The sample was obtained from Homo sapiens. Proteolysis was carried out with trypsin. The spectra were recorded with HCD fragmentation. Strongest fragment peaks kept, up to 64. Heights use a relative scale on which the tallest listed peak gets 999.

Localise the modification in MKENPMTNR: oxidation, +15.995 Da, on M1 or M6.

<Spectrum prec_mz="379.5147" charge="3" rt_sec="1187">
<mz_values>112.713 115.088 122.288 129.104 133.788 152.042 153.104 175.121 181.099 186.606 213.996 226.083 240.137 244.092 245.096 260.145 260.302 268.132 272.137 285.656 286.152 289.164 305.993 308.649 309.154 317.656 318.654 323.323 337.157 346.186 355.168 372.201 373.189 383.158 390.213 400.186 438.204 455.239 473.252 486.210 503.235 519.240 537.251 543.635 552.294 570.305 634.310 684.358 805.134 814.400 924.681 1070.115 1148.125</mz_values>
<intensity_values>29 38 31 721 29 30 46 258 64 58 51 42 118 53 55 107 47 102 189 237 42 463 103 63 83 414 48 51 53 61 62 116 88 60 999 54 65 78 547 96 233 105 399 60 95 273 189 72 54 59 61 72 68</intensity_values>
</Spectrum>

M6 bears the modification, and the peptide is MKENPM(+15.99)TNR. On the basis of y5²⁺ at 317.656, y4 at 537.251 and y5 at 634.310, the site that fits is M6, not M1.

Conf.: almost certain, 98%
Labelled peaks: 175.121 [y1], 289.164 [y2], 390.213 [y3], 537.251 [y4], 634.310 [y5], 317.656 [y5²⁺], 260.145 [b2], 503.235 [b4], 272.137 [y2-NH3], 372.201 [y3-H2O], 373.189 [y3-NH3], 186.606 [y3-H2O²⁺], 473.252 [y4-CH4SO], 519.240 [y4-H2O], 570.305 [y5-CH4SO], 285.656 [y5-CH4SO²⁺], 308.649 [y5-H2O²⁺], 486.210 [b4-NH3], 245.096 [internal PM(+15.99)]